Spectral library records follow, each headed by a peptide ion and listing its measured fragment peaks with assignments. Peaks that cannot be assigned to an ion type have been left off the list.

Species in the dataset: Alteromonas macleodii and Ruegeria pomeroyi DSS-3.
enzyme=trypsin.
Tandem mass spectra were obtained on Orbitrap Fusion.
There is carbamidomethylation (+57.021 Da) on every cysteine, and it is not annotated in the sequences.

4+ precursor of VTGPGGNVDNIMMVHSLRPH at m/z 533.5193
1107.544; 27 [y9]
976.512; 45 [y8]
845.472; 44 [y7]
746.405; 100 [y6]
725.354; 25 [y12 2+]
716.850; 17 [y12-NH3 2+]
667.846; 24 [y11 2+]
609.346; 100 [y5]
583.284; 35 [b7]
566.256; 35 [b7-NH3]
565.276; 18 [b7-H2O]
554.280; 68 [y9 2+]
489.264; 38 [y8 2+ isotope]
488.759; 31 [y8 2+]
423.242; 19 [y7 2+]
409.231; 16 [y3]
373.706; 55 [y6 2+]
364.701; 22 [y6-H2O 2+]
343.160; 23 [internal-DNI]
326.146; 27 [internal-PGGN]
263.089; 17 [internal-MM]
253.129; 34 [y2]
240.134; 20 [b3-H2O]
235.119; 19 [y2-H2O]
230.077; 30 [internal-DN]
228.134; 28 [internal-NI]
201.123; 66 [b2]
200.139; 28 [internal-NI-CO]
173.128; 69 [a2]
155.081; 25 [internal-GP]
Estimated confidence: almost certain, 99%

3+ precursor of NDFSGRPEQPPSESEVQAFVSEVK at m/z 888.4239
1535.744; 12 [y14]
1222.626; 10 [y11]
1031.451; 100 [b9]
1014.430; 10 [b9-NH3]
1006.559; 15 [y9]
1003.458; 17 [a9]
907.493; 23 [y8]
903.396; 30 [b8]
816.908; 53 [y15 2+]
779.432; 24 [y7]
708.395; 13 [y6]
677.296; 14 [b6]
561.319; 12 [y5]
462.255; 27 [y4]
411.185; 16 [internal-PPSE]
377.144; 12 [b3]
246.181; 17 [y2]
230.077; 40 [b2]
202.082; 15 [a2]
Estimated confidence: almost certain, 99%

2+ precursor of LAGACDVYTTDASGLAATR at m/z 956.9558
1728.761; 3 [y17]
1600.714; 16 [y15]
1441.687; 25 [y14 isotope]
1440.685; 24 [y14]
1325.662; 26 [y13]
1226.599; 100 [y12]
1208.598; 4 [y12-H2O]
1063.535; 69 [y11]
962.490; 30 [y10]
861.442; 21 [y9]
746.414; 35 [y8]
687.316; 10 [b7]
675.377; 13 [y7]
588.340; 12 [y6]
588.246; 12 [b6]
570.233; 3 [b6-H2O]
473.219; 3 [b5]
418.239; 14 [y4]
404.122; 13 [internal-GACD]
375.133; 14 [internal-CDV]
360.133; 4 [internal-AGAC]
347.204; 11 [y3]
347.100; 8 [internal-ACD]
313.187; 12 [b4]
289.096; 9 [internal-GAC]
285.191; 13 [a4]
276.169; 2 [y2]
276.064; 19 [internal-CD]
242.150; 26 [b3]
232.075; 2 [internal-AC]
200.102; 2 [internal-AGA]
185.128; 12 [b2]
175.119; 14 [y1]
157.133; 4 [a2]
Estimated confidence: almost certain, 99%

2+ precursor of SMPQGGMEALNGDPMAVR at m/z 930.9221
1417.665; 28 [y14]
1360.640; 7 [y13]
1172.559; 12 [y11]
1043.531; 24 [y10]
972.497; 15 [y9]
859.405; 13 [y8]
821.880; 28 [y16 2+]
573.315; 100 [y5]
428.213; 23 [internal-EALN]
340.161; 7 [internal-PQGG]
299.170; 7 [internal-ALN]
283.140; 15 [internal-PQG]
191.084; 6 [a2]
175.119; 34 [y1]
Estimated confidence: almost certain, 99%

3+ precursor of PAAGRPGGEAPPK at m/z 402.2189
864.436; 19 [b10]
836.438; 9 [a10]
793.396; 18 [b9]
765.402; 3 [a9]
554.301; 63 [y12 2+]
518.782; 34 [y11 2+]
483.263; 9 [y10 2+]
481.246; 4 [b11 2+]
432.721; 100 [b10 2+]
412.257; 13 [y4]
412.183; 2 [internal-PGGEA]
397.203; 53 [b9 2+]
356.204; 11 [internal-AAGR]
341.220; 68 [y3]
323.208; 10 [y3-H2O]
285.168; 4 [internal-AGR]
244.167; 46 [y2]
240.135; 7 [b3]
227.138; 2 [y2-NH3]
226.155; 13 [y2-H2O]
212.139; 2 [a3]
195.113; 3 [internal-PP]
169.098; 31 [b2]
155.082; 1 [internal-PG]
Estimated confidence: almost certain, 99%